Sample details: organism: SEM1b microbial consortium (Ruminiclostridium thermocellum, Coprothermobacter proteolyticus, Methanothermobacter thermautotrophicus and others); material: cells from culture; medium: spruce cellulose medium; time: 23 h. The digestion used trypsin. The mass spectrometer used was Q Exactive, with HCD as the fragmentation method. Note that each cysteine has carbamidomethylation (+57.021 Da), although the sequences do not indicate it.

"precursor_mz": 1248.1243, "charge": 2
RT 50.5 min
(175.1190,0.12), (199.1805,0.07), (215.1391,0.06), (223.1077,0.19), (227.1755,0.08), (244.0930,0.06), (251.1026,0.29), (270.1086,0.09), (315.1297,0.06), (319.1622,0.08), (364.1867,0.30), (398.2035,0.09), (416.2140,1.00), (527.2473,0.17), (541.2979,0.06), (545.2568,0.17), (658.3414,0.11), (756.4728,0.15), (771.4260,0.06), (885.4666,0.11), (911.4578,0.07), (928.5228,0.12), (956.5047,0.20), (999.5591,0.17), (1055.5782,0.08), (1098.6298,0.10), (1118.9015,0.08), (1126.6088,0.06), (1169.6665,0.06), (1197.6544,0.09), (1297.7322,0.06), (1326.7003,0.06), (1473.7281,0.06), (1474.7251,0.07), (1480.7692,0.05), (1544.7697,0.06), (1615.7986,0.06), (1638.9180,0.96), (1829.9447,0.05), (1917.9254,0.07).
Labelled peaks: internal-LL-CO 199.1805, internal-LT 215.1391, a2+ 223.1077, internal-LL 227.1755, b2+ 251.1026, internal-PGD 270.1086, y3+ 319.1622, b3+ 364.1867, y4-H2O+ 398.2035, y4+ 416.2140, y5-H2O+ 527.2473, y5+ 545.2568, y6+ 658.3414, y7+ 771.4260, y8+ 885.4666, y9+ 956.5047, y10+ 1055.5782, y11+ 1126.6088, y12+ 1197.6544, y13+ 1326.7003, y14+ 1473.7281, y14+ M+1 1474.7251, y15-CH4SO+ 1480.7692, y15+ 1544.7697, y16+ 1615.7986, y20+ 1917.9254
Match: SYLLTGSGTAAM(+15.99)EAAVANIIEPGDK
Est. probability: 99%
Lower-ranked matches: none close
Modifications: oxidation on M12; Formula: C107H175N27O39S; Explained intensity: 64%; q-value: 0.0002; From protein: Alanine--glyoxylate aminotransferase family protein (HA285_06105, A0A7J4MWL7); Stretches of unproven order: S1-Y2, L4-T5, G6-T9, G23-K25